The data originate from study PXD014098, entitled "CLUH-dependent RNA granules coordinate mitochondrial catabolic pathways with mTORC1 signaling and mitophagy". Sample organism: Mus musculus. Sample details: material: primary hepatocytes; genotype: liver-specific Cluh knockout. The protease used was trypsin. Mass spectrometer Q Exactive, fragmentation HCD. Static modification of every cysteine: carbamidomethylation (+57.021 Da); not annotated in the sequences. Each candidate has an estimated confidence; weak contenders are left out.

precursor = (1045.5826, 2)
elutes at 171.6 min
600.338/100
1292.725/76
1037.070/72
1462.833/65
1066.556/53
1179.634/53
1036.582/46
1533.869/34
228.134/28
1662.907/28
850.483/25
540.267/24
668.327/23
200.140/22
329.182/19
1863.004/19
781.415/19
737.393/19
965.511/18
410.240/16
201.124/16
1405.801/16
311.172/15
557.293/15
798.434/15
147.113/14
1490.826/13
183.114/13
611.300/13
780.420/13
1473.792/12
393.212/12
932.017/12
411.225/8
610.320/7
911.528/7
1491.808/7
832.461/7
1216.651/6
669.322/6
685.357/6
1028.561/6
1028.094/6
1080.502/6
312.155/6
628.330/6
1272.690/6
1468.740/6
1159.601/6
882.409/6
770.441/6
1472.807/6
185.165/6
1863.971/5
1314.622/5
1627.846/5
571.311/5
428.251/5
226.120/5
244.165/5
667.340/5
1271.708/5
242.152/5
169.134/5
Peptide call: QVTVEAGILLTDLHPQLDK (confidence 99%)
Mods: none
Molecular formula: C93H156N24O30
Monoisotopic mass: 2089.1419 Da
Mass error: +4.2 ppm
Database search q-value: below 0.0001
From protein: L-gulonolactone oxidase (Gulo, P58710)
Protein positions: 84-102
Organism: Mus musculus
Observed mass: 2089.151 Da
Order not shown by the fragments: Q1-V2, P15-D18
Fragment ions:
y5+: 600.338
y11+: 1292.725
precursor-NH3++: 1037.070
y13+: 1462.833
y9+: 1066.556
y10+: 1179.634
precursor-H2O++: 1036.582
y14+: 1533.869
b2+: 228.134
y15+: 1662.907
y7+: 850.483
b5-NH3+: 540.267
b7-NH3+: 668.327
a2+: 200.140
b3+: 329.182
y17+: 1863.004
b8-NH3+: 781.415
y6+: 737.393
y8+: 965.511
b4-H2O+: 410.240
internal VT: 201.124
y12+: 1405.801
b3-H2O+: 311.172
b5+: 557.293
b8+: 798.434
y1+: 147.113
b14+: 1490.826
internal VT-H2O: 183.114
b6-NH3+: 611.300
b8-H2O+: 780.420
b14-NH3+: 1473.792
y17++: 932.017
b4-NH3+: 411.225
b6-H2O+: 610.320
b9+: 911.528
y7-H2O+: 832.461
b7+: 685.357
b3-NH3+: 312.155
b6+: 628.330
a8+: 770.441
b14-H2O+: 1472.807
b4+: 428.251
internal PQ: 226.120
b7-H2O+: 667.340
internal QL: 242.152